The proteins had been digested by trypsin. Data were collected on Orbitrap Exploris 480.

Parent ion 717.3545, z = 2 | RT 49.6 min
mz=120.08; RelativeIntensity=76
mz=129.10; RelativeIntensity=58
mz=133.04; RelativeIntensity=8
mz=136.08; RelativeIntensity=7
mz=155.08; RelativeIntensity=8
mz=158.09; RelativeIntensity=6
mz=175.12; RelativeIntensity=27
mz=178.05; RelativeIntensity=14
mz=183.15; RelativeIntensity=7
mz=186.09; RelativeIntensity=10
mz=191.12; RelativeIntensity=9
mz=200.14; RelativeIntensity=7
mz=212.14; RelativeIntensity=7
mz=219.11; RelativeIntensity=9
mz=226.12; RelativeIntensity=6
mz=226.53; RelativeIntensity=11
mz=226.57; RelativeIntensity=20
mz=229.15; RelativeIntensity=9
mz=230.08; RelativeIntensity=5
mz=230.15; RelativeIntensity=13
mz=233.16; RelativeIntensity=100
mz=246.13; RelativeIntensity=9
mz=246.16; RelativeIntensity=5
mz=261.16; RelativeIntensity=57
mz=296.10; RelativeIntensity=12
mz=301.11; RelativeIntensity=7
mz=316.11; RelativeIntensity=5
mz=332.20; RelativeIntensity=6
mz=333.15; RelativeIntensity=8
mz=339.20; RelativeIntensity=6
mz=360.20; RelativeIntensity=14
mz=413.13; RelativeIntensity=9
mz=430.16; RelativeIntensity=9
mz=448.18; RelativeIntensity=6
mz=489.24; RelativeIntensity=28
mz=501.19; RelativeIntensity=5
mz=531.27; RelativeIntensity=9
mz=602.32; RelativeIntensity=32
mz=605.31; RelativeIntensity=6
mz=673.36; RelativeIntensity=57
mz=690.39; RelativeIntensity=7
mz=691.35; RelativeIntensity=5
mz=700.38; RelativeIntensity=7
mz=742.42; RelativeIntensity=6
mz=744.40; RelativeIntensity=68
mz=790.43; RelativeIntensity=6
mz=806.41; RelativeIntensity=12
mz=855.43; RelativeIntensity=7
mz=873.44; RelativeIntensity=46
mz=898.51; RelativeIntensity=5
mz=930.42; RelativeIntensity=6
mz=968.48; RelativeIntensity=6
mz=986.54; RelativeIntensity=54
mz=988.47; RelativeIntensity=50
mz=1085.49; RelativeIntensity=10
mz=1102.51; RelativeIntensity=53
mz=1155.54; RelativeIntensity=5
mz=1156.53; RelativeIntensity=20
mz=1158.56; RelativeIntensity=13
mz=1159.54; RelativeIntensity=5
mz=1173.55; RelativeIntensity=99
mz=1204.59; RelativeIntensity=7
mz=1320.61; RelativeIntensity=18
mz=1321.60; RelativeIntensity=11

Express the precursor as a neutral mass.
Computed: 1432.694 Da. Method: (m/z − 1.00728) × 2.

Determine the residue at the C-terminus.
Arginine, written R.

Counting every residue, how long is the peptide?
It has 13 residues.

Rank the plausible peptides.
IFANDEAAIENAR
Assignment confidence: secure, 99%
Close rivals: none

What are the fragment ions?
120.08: immonium F, 158.09: y1-17, 175.12: y1, 186.09: internal-AN, 191.12: internal-FA-28, 219.11: internal-FA, 230.08: internal-ND, 233.16: a2, 246.16: y2, 261.16: b2, 301.11: internal-AND, 316.11: internal-DEA, 332.20: b3, 333.15: internal-FAN, 360.20: y3, 430.16: internal-ANDE, 448.18: internal-FAND, 489.24: y4, 602.32: y5, 673.36: y6, 744.40: y7, 855.43: y8-18, 873.44: y8, 988.47: y9, 1085.49: y10-17, 1102.51: y10, 1155.54: y11-18, 1156.53: y11-17, 1173.55: y11, 1320.61: y12

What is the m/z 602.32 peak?
You are looking at y5 at m/z 602.32, which corresponds to the last 5 residues (IENAR), charge 1+.

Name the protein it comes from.
Oligoendopeptidase F (Ferpe_1520, H9UDJ5), residues 8 to 20.

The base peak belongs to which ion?
Peak m/z 233.16 -> a2: the first 2 residues (IF), charge 1+, minus CO.

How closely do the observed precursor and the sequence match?
The error is -0.1 ppm, given a calculated m/z of 717.3546.